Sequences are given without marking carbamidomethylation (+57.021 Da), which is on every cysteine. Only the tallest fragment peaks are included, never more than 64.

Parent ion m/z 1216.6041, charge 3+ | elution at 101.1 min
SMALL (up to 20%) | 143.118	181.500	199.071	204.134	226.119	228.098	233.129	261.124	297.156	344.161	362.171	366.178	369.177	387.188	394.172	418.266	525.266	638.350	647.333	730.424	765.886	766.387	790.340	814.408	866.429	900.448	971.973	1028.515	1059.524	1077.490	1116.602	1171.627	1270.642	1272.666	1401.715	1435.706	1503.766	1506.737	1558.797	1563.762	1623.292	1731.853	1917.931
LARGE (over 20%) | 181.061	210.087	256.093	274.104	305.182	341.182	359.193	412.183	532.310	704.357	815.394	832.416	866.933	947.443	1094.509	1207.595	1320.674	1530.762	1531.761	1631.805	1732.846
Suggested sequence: ESGIPYTIVRPCALTEEPAGADLIFDQGDNITGK
Match confidence: very strong, 99%
Monoisotopic mass: 3646.7825 Da | Error: +2.2 ppm | Intensity explained: 63% | Backbone bonds with an ion: 18 of 33 | Precursor neutral mass: 3646.790 Da | Order not fixed by the main ion series: E1-G3, P5-R10, P11-E17, P18-A19, G33-K34
Annotation:
y2: 204.134
y3: 305.182
y4: 418.266
y5: 532.310
y6: 647.333
y7: 704.357
y8: 832.416
y9: 947.443
y10: 1094.509
y11: 1207.595
y12: 1320.674
y13: 1435.706
y14: 1506.737
y15: 1563.762
y17: 1731.853
y17^2: 866.429
b3: 274.104
b4: 387.188
b10: 1116.602
y8-H2O: 814.408
y8-NH3: 815.394
y10-NH3: 1077.490
b2-H2O: 199.071
b3-H2O: 256.093
b4-H2O: 369.177
a4: 359.193
internal PAG: 226.119
internal PY-CO: 233.129
internal PY: 261.124
internal PAGA: 297.156
internal PYT-H2O: 344.161
internal PYT: 362.171
internal PAGAD: 412.183
internal PAGADL: 525.266
internal PYTIVR: 730.424
y17^2 iso1: 866.933
y17 iso1: 1732.846

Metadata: Taxon: Lathyrus oleraceus. Recorded for this sample: material: chloroplast membrane fraction; extract: sucrose gradient membrane fraction, in-gel tryptic digest. Digestion: trypsin. Analysis was carried out on Orbitrap Eclipse.